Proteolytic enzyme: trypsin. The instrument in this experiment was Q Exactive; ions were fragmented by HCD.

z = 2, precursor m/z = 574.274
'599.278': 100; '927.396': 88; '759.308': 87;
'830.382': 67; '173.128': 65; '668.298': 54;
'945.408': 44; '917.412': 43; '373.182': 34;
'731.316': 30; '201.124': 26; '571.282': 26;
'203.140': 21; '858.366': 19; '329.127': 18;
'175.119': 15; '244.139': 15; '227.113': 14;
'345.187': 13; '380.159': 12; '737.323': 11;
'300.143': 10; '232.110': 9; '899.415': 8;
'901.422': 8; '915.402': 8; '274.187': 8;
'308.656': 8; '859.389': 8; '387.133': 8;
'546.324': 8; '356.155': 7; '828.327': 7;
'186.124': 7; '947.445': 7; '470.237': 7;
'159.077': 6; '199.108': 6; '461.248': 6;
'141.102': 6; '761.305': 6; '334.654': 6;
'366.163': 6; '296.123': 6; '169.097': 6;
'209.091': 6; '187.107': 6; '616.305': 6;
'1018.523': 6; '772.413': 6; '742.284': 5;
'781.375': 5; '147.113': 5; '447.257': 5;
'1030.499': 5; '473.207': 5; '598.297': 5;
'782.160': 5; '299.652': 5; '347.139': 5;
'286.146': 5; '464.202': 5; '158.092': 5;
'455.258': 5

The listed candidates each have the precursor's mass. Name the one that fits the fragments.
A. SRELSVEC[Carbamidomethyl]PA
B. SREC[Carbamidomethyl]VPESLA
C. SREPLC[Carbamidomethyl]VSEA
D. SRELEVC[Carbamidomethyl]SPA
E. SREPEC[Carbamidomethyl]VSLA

Option E, SREPEC[Carbamidomethyl]VSLA.

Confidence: 99%
Peak annotations: 203.14 (y2+), 244.14 (b2+), 373.18 (b3+), 470.24 (b4+), 599.28 (b5+), 300.14 (b5++), 759.31 (b6+), 380.16 (b6++), 858.37 (b7+), 945.41 (b8+), 473.21 (b8++), 227.11 (b2-NH3+), 356.16 (b3-NH3+), 742.28 (b6-NH3+), 927.40 (b8-H2O+), 464.20 (b8-H2O++), 345.19 (a3+), 571.28 (a5+), 731.32 (a6+), 830.38 (a7+), 917.41 (a8+), 169.10 (internal VS-H2O), 173.13 (internal SL-CO), 187.11 (internal VS), 201.12 (internal SL), 329.13 (internal C[Carbamidomethyl]VS-H2O), 347.14 (internal C[Carbamidomethyl]VS), 387.13 (internal PEC[Carbamidomethyl])